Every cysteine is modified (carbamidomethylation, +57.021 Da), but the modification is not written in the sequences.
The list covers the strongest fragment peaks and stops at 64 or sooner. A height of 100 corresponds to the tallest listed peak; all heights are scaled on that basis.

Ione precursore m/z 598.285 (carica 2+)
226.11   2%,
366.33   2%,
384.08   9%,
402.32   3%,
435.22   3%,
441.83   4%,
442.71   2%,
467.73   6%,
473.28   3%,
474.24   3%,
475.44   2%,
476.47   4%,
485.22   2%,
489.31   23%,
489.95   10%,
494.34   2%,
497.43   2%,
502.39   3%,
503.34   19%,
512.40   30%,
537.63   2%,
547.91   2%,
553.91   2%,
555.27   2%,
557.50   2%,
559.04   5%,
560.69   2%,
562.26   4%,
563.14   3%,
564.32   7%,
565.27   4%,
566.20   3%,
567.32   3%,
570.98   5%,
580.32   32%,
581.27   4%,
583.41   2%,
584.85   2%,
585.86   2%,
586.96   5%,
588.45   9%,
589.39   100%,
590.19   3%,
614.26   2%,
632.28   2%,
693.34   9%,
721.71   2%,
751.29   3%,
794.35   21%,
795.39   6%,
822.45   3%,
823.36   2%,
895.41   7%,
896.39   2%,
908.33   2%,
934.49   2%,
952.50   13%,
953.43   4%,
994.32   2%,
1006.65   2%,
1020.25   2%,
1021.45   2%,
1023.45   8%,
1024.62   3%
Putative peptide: ATAGTTEEM(+15.99)LR
Probability correct: 0.99
Mods: oxidation on M9 | Share of listed intensity explained: 58% | Bond coverage: 8 of 10 | Measured neutral mass: 1194.555 Da | Specificity: one end was not made by the enzyme | Order not shown by the fragments: A1-T2, M9-L10
Interpreted peaks:
226.11   2% "b3-18",
366.33   2% "?",
384.08   9% "b5-18",
402.32   3% "b5",
435.22   3% "y3",
441.83   4% "?",
442.71   2% "?",
467.73   6% "?",
473.28   3% "?",
474.24   3% "?",
475.44   2% "?",
476.47   4% "?",
485.22   2% "b6-18",
489.31   23% "?",
489.95   10% "?",
494.34   2% "?",
497.43   2% "?",
502.39   3% "?",
503.34   19% "b6",
512.40   30% "y9(2+)",
537.63   2% "?",
547.91   2% "?",
553.91   2% "?",
555.27   2% "?",
557.50   2% "?",
559.04   5% "?",
560.69   2% "?",
562.26   4% "?",
563.14   3% "?",
564.32   7% "y4",
565.27   4% "?",
566.20   3% "?",
567.32   3% "?",
570.98   5% "?",
580.32   32% "?",
581.27   4% "?",
583.41   2% "?",
584.85   2% "?",
585.86   2% "?",
586.96   5% "?",
588.45   9% "?",
589.39   100% "precursor-18(2+)",
590.19   3% "?",
614.26   2% "b7-18",
632.28   2% "b7",
693.34   9% "y5",
721.71   2% "?",
751.29   3% "?",
794.35   21% "y6",
795.39   6% "y6 isotope",
822.45   3% "?",
823.36   2% "?",
895.41   7% "y7",
896.39   2% "y7 isotope",
908.33   2% "?",
934.49   2% "?",
952.50   13% "y8",
953.43   4% "y8 isotope",
994.32   2% "?",
1006.65   2% "?",
1020.25   2% "?",
1021.45   2% "b10",
1023.45   8% "y9",
1024.62   3% "y9 isotope"

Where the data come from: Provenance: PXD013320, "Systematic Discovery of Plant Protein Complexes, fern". This sample is of Ceratopteris richardii origin. Sample conditions: run type: fraction series; material: frond extract; extract: native extract, size exclusion chromatography. Proteins were cut into peptides with trypsin. Spectrometer: Orbitrap Fusion. Low-resolution MS/MS; allow 0.5 m/z on fragment masses.